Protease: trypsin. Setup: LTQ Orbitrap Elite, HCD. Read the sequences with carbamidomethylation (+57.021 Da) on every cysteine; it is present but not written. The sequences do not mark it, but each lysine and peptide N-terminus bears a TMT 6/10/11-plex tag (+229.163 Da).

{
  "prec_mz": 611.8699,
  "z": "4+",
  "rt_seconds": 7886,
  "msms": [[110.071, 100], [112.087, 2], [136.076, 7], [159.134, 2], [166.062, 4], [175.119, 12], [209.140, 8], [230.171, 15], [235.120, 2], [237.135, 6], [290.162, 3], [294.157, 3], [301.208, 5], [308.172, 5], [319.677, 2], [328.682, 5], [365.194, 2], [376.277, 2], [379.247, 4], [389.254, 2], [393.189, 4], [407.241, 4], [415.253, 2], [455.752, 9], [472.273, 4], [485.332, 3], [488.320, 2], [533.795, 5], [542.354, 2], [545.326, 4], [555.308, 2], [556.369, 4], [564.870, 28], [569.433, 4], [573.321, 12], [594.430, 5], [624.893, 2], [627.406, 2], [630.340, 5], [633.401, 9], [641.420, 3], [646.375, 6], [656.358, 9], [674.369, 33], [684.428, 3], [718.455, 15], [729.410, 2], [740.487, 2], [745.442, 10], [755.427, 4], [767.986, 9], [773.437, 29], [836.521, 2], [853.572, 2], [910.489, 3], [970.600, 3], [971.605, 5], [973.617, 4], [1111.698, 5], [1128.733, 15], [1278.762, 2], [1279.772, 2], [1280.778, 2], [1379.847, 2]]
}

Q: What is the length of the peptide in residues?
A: 19 residues.

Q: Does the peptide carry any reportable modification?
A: The answer is no.

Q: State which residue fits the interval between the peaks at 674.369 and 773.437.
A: Peak-to-peak difference 99.068; matches valine (V), residue mass 99.068.

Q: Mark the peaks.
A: 175.119 is y1 +R, 389.254 is y3 +IT, 488.320 is y4 +V, 1128.733 is y8, 564.870 is y8 2+, 633.401 is y9 2+ +H, 718.455 is y11 2+ +GI, 767.986 is y12 2+ +V, 836.521 is y13 2+ +H, 301.208 is b1 +A, 415.253 is b2 +N, 472.273 is b3 +G, 573.321 is b4 +T, 674.369 is b5 +T, 773.437 is b6 +V, 910.489 is b7 +H, 455.752 is b7 2+, 533.795 is b9 2+ +VG, 1111.698 is y8-NH3, 555.308 is b4-H2O, 656.358 is b5-H2O, 755.427 is b6-H2O, 545.326 is a4, 646.375 is a5, 745.442 is a6, 209.140 is VH-CO internal, 235.120 is HP internal, 237.135 is VH internal, 294.157 is HVG internal, 308.172 is GIH internal, 407.241 is HVGI internal, 542.354 is PSK internal, 641.420 is PSKV internal, 740.487 is PSKVV internal, 853.572 is PSKVVI internal, 110.071 is H immonium, 112.087 is R-NH3 immonium, 230.171 is tag ion

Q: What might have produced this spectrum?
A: ANGTTVHVGIHPSKVVITR - near certain

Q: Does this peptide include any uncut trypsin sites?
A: 1 altogether: after K14.